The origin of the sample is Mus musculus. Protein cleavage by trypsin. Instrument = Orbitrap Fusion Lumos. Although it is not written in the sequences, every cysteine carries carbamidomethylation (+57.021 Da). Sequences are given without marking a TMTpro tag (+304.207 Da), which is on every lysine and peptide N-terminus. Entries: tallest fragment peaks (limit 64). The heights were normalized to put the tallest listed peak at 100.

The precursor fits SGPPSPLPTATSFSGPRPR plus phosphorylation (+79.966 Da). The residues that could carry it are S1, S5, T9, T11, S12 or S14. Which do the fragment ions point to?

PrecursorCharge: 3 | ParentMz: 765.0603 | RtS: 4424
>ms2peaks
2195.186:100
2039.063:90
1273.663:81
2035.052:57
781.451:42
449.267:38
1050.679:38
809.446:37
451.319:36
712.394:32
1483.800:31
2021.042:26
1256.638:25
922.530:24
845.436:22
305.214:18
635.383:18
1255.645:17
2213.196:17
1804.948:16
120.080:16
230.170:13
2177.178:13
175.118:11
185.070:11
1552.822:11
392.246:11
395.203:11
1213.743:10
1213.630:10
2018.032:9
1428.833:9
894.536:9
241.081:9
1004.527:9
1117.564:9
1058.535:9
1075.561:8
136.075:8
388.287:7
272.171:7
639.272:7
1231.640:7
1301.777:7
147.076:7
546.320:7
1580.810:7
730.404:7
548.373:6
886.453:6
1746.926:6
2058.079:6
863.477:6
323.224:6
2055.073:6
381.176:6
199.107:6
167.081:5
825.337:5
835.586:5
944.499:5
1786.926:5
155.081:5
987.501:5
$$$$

The site turns out to be S5: SGPPS[Phospho]PLPTATSFSGPRPR. It is S5, and not S1, that fits b1 at 392.246, b2 at 449.267 and b3 at 546.320. The evidence from b8 at 1117.564, y12 at 1273.663 and y14 at 1483.800 fits S5 and not T9. Modification at S5 explains y9 at 1004.527, y12 at 1273.663 and y14 at 1483.800; modification at T11 does not.

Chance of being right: 0.99
Peak annotations: 120.080 Imm-F, 175.118 y1, 272.171 y2, 305.214 tag ion, 392.246 b1, 449.267 b2, 546.320 b3, 712.394 b5-H3PO4, 809.446 b6-H3PO4, 886.453 y8-NH3, 922.530 b7-H3PO4, 987.501 y9-NH3, 1004.527 y9, 1058.535 y10-NH3, 1075.561 y10, 1117.564 b8, 1255.645 y12-H2O, 1256.638 y12-NH3, 1273.663 y12, 1483.800 y14, 1552.822 y15-H3PO4, 1746.926 y17-H3PO4